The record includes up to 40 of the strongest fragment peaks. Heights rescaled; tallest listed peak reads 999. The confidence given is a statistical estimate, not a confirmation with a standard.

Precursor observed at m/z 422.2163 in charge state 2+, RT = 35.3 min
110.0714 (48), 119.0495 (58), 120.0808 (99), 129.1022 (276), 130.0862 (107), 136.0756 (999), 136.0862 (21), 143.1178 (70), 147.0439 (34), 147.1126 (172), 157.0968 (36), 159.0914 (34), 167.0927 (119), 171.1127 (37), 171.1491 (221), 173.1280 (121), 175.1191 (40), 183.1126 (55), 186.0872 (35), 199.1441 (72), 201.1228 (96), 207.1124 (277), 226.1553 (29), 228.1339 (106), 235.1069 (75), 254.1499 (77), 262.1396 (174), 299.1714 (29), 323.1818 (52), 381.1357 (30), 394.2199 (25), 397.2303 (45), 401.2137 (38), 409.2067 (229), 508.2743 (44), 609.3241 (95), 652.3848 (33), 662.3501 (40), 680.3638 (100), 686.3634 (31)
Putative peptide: YATVFDK
P(correct): 99%
Alternative assignments: nothing close
Formula: C40H58N8O12; Precursor error: +0.7 ppm; Share of listed intensity explained: 69%; Cleavages seen: 6 of 6; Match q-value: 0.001; Neutral mass: 842.418 Da; Residues whose order the peaks leave open: none
What each peak is:
imm. F 120.0808
y1-H2O 129.1022
y1-NH3 130.0862
imm. Y 136.0756
y1 147.1126
internal-TV-CO 173.1280
internal-TV-H2O 183.1126
internal-TV 201.1228
a2 207.1124
b2 235.1069
y2 262.1396
y3 409.2067
y4 508.2743
y5 609.3241
y6-H2O 662.3501
y6 680.3638

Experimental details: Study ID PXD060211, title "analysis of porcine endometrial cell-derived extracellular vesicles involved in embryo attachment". Sample species: Sus scrofa domesticus. Recorded for this sample: strain: primary endometrial cells; material: extracellular vesicles from cell culture medium; medium: DMEM without fetal bovine serum. Proteins were proteolysed with trypsin. The measurements were made on Q Exactive.